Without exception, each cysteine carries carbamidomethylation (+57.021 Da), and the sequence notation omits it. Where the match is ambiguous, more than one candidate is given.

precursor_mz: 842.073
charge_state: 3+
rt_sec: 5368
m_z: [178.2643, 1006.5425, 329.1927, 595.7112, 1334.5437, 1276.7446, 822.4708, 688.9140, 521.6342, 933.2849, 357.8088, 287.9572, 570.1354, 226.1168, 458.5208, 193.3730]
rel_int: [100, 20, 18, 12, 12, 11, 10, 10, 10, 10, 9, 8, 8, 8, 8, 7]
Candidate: DRYDAFCFTSALAGQVFFVPGR, probability 0.60; anything else, probability 0.40
Marked peaks: y3 (329.1927) | y9 (1006.5425) | b11 (1334.5437)

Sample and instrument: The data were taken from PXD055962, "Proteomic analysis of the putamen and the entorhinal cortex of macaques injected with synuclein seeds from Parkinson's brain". Baboons were injected in the striatum with small or large alpha-synuclein proteopathic seeds purified from Parkinson's disease brains to study prion-like spreading in primates. Proteomics of the putamen (local) and entorhinal cortex (distant) was performed to assess temporal and spatial responses to seed injection. Sample conditions: organism: Papio (baboon). The peptides come from proteins digested with trypsin. How were the spectra acquired? On Orbitrap Fusion Lumos, using HCD.